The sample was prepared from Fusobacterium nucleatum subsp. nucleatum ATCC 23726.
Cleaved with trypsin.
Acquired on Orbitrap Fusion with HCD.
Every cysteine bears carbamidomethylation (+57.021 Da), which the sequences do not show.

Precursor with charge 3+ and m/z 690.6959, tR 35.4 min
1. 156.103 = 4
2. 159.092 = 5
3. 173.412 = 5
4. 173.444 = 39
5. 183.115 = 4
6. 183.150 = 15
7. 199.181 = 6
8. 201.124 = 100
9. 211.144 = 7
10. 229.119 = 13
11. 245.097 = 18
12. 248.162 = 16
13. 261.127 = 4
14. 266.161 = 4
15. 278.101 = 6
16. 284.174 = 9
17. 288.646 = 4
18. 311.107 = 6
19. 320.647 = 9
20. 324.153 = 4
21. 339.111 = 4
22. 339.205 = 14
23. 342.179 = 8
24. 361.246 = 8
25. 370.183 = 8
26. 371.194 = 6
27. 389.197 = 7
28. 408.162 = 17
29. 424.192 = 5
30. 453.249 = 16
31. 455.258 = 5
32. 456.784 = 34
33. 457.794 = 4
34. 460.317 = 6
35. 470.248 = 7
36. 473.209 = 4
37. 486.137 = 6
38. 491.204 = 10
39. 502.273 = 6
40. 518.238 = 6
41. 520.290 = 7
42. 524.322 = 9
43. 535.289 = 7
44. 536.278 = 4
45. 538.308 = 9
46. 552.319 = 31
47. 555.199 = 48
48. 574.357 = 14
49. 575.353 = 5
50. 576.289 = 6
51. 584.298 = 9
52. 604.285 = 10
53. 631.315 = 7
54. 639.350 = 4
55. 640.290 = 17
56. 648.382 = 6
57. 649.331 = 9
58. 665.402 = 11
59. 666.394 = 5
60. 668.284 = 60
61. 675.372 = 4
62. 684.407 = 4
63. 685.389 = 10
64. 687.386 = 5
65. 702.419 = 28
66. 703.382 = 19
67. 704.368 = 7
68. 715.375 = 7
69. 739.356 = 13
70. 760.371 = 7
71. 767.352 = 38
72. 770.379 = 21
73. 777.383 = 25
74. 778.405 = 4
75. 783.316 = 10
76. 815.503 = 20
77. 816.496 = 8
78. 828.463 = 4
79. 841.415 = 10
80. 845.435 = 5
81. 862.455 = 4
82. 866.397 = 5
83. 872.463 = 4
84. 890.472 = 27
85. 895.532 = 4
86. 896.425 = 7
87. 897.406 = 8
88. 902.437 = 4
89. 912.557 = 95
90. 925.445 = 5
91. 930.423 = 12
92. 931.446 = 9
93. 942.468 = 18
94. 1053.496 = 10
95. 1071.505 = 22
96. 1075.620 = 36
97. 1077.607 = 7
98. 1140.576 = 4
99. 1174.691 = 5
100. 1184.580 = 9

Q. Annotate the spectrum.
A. {"y2 +TK": 248.16, "y3 +I": 361.25, "y4 +V": 460.32, "y5 +N": 574.36, "y6 +Q": 702.42, "y7 +L": 815.50, "y8 +P": 912.56, "y8^2": 456.78, "y9 +Y": 1075.62, "y9^2": 538.31, "y10 +V": 1174.69, "b2 +DI": 229.12, "b4 +PM[Oxidation]": 473.21, "b6 +YM[Oxidation]": 783.32, "y6-18": 684.41, "y6-17": 685.39, "y8-17": 895.53, "a2": 201.12, "int(PLQ)": 339.21, "int(QNV)": 342.18, "int(PM[Oxidation]Y)": 408.16, "int(YM[Oxidation]I)": 424.19, "int(PLQN)": 453.25, "int(PLQNV)": 552.32, "int(PM[Oxidation]YM[Oxidation])": 555.20, "int(PLQNVI)": 665.40, "int(PM[Oxidation]YM[Oxidation]I)": 668.28, "int(PM[Oxidation]YM[Oxidation]IV)": 767.35}

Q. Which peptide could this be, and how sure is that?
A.
* DIPM[Oxidation]YM[Oxidation]IVYPLQNVITK 0.99

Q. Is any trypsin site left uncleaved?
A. No missed cleavages.